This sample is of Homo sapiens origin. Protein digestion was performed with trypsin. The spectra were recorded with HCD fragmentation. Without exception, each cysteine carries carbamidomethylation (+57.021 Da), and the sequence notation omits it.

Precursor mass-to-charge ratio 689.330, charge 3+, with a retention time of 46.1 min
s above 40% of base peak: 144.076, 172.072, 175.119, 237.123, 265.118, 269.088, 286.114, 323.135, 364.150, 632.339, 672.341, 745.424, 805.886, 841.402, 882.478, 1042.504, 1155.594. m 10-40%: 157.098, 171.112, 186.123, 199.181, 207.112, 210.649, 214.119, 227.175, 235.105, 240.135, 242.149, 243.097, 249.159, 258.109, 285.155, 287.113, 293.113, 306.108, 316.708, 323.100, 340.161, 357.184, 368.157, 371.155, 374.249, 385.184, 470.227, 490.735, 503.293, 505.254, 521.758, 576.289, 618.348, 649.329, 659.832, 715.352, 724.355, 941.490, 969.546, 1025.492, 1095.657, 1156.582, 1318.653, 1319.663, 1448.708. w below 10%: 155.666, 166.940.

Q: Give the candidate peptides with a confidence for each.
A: [Carbamyl]-QNVAYEYLCHLEEAKR
P(correct): 0.99

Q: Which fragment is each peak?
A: 144.076 (a1); 171.112 (internal-VA); 172.072 (b1); 175.119 (y1); 186.123 (internal-NV-CO); 214.119 (internal-NV); 265.118 (internal-YE-CO); 269.088 (b2-NH3); 285.155 (internal-NVA); 286.114 (b2); 293.113 (internal-YE); 357.184 (a3); 364.150 (internal-AYE); 368.157 (b3-NH3); 374.249 (y3); 385.184 (b3); 503.293 (y4); 521.758 (y8^2+); 632.339 (y5); 659.832 (y10^2+); 715.352 (y11-H2O^2+); 724.355 (y11^2+); 745.424 (y6); 805.886 (y12^2+); 841.402 (y13^2+); 882.478 (y7); 1025.492 (y8-NH3); 1042.504 (y8); 1155.594 (y9); 1318.653 (y10)

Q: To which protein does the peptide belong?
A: Ras GTPase-activating-like protein IQGAP1 (IQGAP1, P46940), residues 37 to 52.